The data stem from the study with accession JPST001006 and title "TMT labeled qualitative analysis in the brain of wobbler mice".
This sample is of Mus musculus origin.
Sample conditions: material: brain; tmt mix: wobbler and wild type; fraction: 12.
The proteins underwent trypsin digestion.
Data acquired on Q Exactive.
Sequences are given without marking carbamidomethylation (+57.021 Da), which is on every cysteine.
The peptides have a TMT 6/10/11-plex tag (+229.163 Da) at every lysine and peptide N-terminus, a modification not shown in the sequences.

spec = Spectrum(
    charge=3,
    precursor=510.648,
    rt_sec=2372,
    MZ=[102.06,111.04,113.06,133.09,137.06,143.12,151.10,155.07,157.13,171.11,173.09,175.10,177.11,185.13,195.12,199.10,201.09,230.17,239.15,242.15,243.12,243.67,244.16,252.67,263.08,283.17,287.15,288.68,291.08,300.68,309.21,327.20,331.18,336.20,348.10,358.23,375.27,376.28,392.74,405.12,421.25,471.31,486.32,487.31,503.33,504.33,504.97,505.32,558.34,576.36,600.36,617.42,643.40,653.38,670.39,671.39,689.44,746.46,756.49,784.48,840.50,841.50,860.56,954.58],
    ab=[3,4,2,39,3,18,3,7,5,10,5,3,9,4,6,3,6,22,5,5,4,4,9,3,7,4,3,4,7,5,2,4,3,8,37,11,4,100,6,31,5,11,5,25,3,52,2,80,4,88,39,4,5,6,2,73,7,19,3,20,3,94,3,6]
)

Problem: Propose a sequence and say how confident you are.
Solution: QLEALGLAEK
Estimated confidence: high, 99%
Also possible: -

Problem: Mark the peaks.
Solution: {"imm E": 102.06, "int(LG-CO)": 143.12, "int(AL-CO)": 157.13, "int(LG)": 171.11, "int(EA-CO)": 173.09, "int(AL)": 185.13, "int(EA)": 201.09, "whole tag": 230.17, "int(ALG)": 242.15, "y2-H2O^2+": 244.16, "y3^2+": 288.68, "b1": 358.23, "y1": 376.28, "b2": 471.31, "y2-H2O": 487.31, "parent-NH3^3+": 504.97, "y2": 505.32, "y3-H2O": 558.34, "y3": 576.36, "b3": 600.36, "a4": 643.40, "b4-H2O": 653.38, "b4": 671.39, "y4": 689.44, "y5": 746.46, "a5": 756.49, "b5": 784.48, "b6": 841.50, "b7": 954.58}

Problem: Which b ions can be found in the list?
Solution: b1, b2, b3, b4, b5, b6 and b7.

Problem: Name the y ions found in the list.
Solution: y1, y2, y3, y4 and y5.

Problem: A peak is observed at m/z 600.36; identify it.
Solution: m/z 600.36 = b3; the first 3 residues (QLE), charge 1+.

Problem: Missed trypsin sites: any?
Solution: None.